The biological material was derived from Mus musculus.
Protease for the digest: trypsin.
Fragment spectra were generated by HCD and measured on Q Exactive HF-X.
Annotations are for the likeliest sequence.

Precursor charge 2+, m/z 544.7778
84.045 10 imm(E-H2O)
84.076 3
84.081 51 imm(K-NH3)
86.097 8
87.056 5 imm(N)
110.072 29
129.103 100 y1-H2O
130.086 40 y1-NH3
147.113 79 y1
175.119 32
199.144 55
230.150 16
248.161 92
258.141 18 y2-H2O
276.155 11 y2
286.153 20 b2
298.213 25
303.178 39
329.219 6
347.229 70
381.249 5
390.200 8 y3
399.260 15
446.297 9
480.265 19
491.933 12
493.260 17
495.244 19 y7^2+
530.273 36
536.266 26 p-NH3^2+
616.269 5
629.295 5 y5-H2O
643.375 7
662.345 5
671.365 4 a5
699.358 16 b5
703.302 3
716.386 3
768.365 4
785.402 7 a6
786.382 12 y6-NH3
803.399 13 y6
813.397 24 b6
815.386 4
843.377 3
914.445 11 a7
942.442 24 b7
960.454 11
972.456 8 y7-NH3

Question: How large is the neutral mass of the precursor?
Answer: Mass (neutral) 1087.541 Da, computed as (m/z − 1.00728) × 2.

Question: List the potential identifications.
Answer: VWREQNEK - very high

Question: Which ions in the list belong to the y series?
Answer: y1, y2, y3, y6 and y7.

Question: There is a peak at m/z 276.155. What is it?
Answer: The ion observed at m/z 276.155 is y2. It represents the last 2 residues (EK), charge 1+.

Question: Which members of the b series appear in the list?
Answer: b2, b5, b6 and b7.

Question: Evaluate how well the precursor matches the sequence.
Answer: Calculated m/z: 544.7778; error: 0.0 ppm.